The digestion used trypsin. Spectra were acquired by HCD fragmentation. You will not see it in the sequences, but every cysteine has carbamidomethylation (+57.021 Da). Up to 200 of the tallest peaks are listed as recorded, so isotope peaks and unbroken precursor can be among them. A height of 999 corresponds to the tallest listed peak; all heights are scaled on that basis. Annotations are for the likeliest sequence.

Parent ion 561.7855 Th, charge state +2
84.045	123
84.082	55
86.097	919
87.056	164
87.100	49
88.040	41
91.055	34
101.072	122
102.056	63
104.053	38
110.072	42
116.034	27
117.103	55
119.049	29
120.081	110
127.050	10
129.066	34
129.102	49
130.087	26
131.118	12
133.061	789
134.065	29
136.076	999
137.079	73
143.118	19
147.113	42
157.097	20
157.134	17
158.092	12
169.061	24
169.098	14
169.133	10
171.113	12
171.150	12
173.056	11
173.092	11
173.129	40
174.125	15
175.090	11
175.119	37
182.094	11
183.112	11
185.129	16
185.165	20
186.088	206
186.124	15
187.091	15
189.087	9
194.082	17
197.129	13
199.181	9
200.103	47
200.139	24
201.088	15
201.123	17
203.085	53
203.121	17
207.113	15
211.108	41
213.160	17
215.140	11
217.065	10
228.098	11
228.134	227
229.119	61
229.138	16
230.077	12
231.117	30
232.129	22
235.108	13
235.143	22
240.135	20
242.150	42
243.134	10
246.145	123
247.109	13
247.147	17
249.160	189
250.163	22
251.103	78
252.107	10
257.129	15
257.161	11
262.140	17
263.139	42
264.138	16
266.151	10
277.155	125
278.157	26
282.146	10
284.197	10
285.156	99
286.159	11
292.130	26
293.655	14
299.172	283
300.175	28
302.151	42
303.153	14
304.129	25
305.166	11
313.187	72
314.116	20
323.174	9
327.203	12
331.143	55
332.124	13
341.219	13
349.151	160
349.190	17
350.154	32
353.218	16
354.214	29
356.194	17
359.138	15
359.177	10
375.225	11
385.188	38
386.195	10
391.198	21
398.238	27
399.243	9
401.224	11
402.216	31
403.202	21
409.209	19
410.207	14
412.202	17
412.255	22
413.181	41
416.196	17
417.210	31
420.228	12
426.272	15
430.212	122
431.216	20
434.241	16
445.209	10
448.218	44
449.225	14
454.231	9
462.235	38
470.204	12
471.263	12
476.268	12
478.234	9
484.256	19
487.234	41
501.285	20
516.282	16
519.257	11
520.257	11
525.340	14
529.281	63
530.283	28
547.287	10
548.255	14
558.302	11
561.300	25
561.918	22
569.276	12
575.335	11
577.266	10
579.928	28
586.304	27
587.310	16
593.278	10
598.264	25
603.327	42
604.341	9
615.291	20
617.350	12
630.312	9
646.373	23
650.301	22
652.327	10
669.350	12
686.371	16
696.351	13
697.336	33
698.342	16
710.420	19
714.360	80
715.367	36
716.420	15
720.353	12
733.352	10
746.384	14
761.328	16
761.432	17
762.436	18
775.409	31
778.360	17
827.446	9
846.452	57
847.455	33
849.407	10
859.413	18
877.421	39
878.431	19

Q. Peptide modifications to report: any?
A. Negative.

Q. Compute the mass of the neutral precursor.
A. The m/z less the proton mass (1.00728), all multiplied by 2, is 1121.556 Da.

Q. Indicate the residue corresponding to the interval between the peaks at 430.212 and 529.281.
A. The two peaks differ by 99.069; this matches valine (V), residue mass 99.068.

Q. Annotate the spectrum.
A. y1+ 133.061, y2+ 246.145, y3+ 409.209, b2+ 228.134, b3+ 299.172, b4+ 430.212, b5+ 529.281, b6+ 586.304, b7+ 714.360, b8+ 877.421, y1-NH3+ 116.034, y2-NH3+ 229.119, y3-H2O+ 391.198, y4-H2O+ 519.257, y5-NH3+ 577.266, b2-NH3+ 211.108, b3-NH3+ 282.146, b4-H2O+ 412.202, b4-NH3+ 413.181, b6-NH3+ 569.276, b7-H2O+ 696.351, b7-NH3+ 697.336, b8-H2O+ 859.413, a2+ 200.139, a4+ 402.216, a5+ 501.285, a7+ 686.371, internal VG-CO 129.102, internal VG 157.097, internal GQ-CO 158.092, internal AM-CO 175.090, internal GQ 186.088, internal QA 200.103, internal AM 203.085, internal MV-CO 203.121, internal MV 231.117, internal YL-CO 249.160, internal YL 277.155, internal VGQ 285.156, internal QY 292.130, internal QAM 331.143, internal GQY 349.151, internal AMVG 359.177, internal MVGQ 416.196, internal VGQY 448.218, internal GQYL 462.235, imm(Q-NH3) 84.045, imm(L/I) 86.097, imm(N) 87.056, imm(Q) 101.072, imm(M) 104.053, imm(Y) 136.076, imm(L/I) M+1 87.100, y1+ M+1 134.065, imm(Y) M+1 137.079, internal GQ M+1 187.091, b2+ M+1 229.138, y2+ M+1 247.147, internal YL-CO M+1 250.163, internal YL M+1 278.157, internal VGQ M+1 286.159, b3+ M+1 300.175, internal GQY M+1 350.154, b4+ M+1 431.216, internal VGQY M+1 449.225, b5+ M+1 530.283, b6+ M+1 587.310, b7-NH3+ M+1 698.342, b7+ M+1 715.367, b8+ M+1 878.431

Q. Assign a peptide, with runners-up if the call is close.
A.
* VQAMVGQYLN (confidence 0.99)

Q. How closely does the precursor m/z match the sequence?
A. The theoretical value, m/z 561.7842, yields a relative error of +2.2 ppm.

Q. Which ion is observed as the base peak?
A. The ion imm(Y) accounts for m/z 136.076: the immonium ion of tyrosine.